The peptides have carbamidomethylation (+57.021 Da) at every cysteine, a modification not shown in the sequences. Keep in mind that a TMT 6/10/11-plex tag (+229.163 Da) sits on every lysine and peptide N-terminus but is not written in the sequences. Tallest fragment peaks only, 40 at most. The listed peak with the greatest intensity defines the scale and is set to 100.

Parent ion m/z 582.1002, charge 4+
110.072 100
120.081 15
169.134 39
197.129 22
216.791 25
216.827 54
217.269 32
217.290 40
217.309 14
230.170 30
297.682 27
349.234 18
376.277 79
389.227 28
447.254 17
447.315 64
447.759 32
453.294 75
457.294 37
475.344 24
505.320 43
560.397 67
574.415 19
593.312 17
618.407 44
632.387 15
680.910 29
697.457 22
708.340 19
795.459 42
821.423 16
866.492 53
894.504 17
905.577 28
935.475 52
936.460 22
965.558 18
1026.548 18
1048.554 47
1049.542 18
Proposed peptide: NLPPSGAVPVTGTPPHVVK
P(correct): 0.99
Calculated monoisotopic mass: 2324.3622 Da
Precursor mass error: +4.1 ppm
Matched intensity: 40%
Bond coverage: 9 of 18
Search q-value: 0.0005
Stretches of unproven order: N1-L2, P3-G6, V10-T13, P14-H16
Marked peaks:
110.072,immonium H
230.170,tag ion
376.277,y1
453.294,y6++
457.294,b2
475.344,y2
574.415,y3
632.387,y10++
680.910,y11++
795.459,b6
866.492,b7
905.577,y6
965.558,b8
Likely also present: YEEGINIHLAK, 3+, precursor 582.34. Ions: y2 447.315, y3 560.397, y4 697.457, b4 708.340, b5 821.423, b7 1048.554

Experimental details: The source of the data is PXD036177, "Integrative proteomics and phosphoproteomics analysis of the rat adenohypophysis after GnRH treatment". organism=Rattus norvegicus. Conditions of this sample: material: adenohypophysis; multiplexed conditions: negative control and GnRH (gonadorelin) treated. The enzyme used for digestion was trypsin. Precursors were fragmented using HCD; instrument: Q Exactive HF.